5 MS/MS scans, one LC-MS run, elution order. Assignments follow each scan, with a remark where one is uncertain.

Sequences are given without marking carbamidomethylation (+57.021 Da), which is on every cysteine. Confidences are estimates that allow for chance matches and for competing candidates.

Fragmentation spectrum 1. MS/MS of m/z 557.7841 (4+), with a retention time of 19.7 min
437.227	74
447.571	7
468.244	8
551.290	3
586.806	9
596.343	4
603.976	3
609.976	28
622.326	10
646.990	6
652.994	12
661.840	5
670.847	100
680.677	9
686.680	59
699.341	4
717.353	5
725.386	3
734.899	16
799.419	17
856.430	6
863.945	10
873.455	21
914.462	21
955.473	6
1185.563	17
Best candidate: AVTETEEKPAALDPSSEAARR
ID confidence: 0.99
Competing matches: none found
Backbone bonds with an ion: 11 of 20; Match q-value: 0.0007; Cleavage: one end was not made by the enzyme
Annotated peaks:
  670.847 y13 2+
  437.227 y8 2+
  686.680 y19 3+
  609.976 y17 3+
  914.462 y17 2+
  873.455 y8
  799.419 y15 2+
  734.899 y14 2+
  652.994 y18 3+
  863.945 y16 2+
  622.326 y12 2+
  586.806 y11 2+
  468.244 internal PAALD
  447.571 y13 3+
  856.430 y8-NH3
  661.840 y13-H2O 2+
  551.290 y10 2+

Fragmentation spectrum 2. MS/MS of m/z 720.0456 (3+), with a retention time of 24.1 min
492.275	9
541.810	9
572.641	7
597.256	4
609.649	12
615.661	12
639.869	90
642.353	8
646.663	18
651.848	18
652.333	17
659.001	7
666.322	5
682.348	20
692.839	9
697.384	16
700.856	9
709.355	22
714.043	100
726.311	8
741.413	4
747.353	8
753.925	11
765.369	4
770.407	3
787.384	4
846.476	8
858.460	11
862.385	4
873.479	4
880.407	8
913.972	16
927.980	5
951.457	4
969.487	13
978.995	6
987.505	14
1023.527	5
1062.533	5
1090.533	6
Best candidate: LAEEGKLDPVVGRQPQIER + an aluminium ion in place of three protons (+23.958 Da) (site open)
ID confidence: 0.90
Competing matches: none found
Annotated peaks:
  714.043 precursor-H2O 3+
  639.869 y11 2+
  682.348 y18 3+
  697.384 y12 2+
  987.505 y17 2+
  753.925 y13 2+
  541.810 y9 2+
  492.275 y8 2+
  642.353 y5
  846.476 y15 2+
  880.407 b8
  747.353 b7-H2O
  978.995 y17-NH3 2+
  927.980 b17 2+
  765.369 b7
  862.385 b8-H2O
  770.407 y6

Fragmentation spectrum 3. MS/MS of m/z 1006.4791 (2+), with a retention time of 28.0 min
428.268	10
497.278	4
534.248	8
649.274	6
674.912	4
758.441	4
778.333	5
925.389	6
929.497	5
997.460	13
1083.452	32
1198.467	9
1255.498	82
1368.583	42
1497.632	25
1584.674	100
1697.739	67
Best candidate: SKVISELGDSAFEDQCGR[Methyl]
ID confidence: 0.70
Competing matches: SKVISELGDSAFED[Methyl]QCGR, 0.15
Positional isomers that this scan does not fully resolve.
Annotated peaks under the best match:
  1584.674 y14
  1255.498 y11
  1697.739 y15
  1368.583 y12
  1083.452 y9
  1497.632 y13
  997.460 precursor-H2O 2+
  1198.467 y10
  534.248 y4
  925.389 y7
  649.274 y5
  929.497 b9

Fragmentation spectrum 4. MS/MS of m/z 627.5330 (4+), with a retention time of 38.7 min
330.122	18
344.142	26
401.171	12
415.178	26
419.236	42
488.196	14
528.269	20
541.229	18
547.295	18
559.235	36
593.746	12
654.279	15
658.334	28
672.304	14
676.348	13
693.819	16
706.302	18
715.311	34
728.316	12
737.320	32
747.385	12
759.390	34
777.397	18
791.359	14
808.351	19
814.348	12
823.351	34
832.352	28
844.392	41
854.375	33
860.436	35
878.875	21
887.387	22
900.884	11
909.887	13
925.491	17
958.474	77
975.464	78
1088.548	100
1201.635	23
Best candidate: no confident match

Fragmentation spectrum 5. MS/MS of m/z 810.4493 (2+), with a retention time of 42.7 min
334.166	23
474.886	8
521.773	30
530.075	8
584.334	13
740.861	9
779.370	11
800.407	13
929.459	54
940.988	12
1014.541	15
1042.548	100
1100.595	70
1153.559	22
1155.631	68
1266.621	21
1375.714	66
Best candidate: VGGKLEDTELIYGIL
ID confidence: 0.90
Competing matches: none found
Backbone bonds with an ion: 6 of 14; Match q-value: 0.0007; Cleavage: one end was not made by the enzyme
Annotated peaks:
  1042.548 b10
  1155.631 b11
  1375.714 b13
  929.459 b9
  521.773 b10 2+
  1014.541 a10
  584.334 b6
  800.407 b8

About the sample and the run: Origin (species): Arabidopsis thaliana. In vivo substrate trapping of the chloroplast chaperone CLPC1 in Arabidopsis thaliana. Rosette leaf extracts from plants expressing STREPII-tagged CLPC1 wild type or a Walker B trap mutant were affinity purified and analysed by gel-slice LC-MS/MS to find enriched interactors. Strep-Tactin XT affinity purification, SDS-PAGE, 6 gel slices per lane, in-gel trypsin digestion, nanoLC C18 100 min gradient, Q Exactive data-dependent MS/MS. Recorded for this sample: material: rosette leaf, StrepTactin affinity eluate. The enzyme used for digestion was trypsin. The experiment used Q Exactive as its mass spectrometer.